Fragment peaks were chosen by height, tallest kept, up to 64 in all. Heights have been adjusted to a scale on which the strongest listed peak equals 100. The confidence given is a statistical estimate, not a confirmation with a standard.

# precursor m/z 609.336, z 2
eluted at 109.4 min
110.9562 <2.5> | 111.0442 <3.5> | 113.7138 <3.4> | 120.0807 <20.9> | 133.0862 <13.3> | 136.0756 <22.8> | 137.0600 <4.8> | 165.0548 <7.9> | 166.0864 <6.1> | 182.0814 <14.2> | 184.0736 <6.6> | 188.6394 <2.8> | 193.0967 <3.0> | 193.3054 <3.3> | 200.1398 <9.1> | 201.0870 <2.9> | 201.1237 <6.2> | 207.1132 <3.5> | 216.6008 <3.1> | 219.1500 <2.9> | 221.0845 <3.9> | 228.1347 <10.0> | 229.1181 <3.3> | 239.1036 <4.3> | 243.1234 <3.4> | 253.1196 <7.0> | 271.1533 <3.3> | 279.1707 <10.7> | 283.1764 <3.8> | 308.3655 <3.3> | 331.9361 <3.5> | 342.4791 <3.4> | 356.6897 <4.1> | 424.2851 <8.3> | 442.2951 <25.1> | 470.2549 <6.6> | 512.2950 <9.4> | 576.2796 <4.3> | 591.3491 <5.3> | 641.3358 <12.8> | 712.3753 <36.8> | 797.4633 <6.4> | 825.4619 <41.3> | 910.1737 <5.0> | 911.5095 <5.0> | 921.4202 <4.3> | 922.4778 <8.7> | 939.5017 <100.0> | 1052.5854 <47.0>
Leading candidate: NRLQEALNLF (confidence 0.99)
Theoretical neutral mass: 1216.6564 Da; Bonds covered: 7 of 9; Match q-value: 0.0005; Measured neutral mass: 1216.657 Da; Stretches of unproven order: N1-R2, L3-Q4
Labelled peaks: 939.5017 b8+, 1052.5854 b9+, 825.4619 b7+, 712.3753 b6+, 120.0807 imm. F, 641.3358 b5+, 279.1707 y2+, 228.1347 int(LN), 512.2950 b4+, 200.1398 int(LN-CO), 922.4778 b8-NH3+, 470.2549 b8++, 797.4633 a7+, 166.0864 y1+, 911.5095 a8+, 356.6897 b6++, 271.1533 b2+, 201.0870 int(EA)

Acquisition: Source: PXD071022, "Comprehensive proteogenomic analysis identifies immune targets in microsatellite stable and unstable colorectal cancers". The sample originates from Homo sapiens. The sample: material: primary tumor tissue (colon); clinical group: colorectal adenocarcinoma; extract: HLA class I peptides (W6/32 immunoprecipitation). No protease was used to prepare these peptides. Measured on Orbitrap Ascend.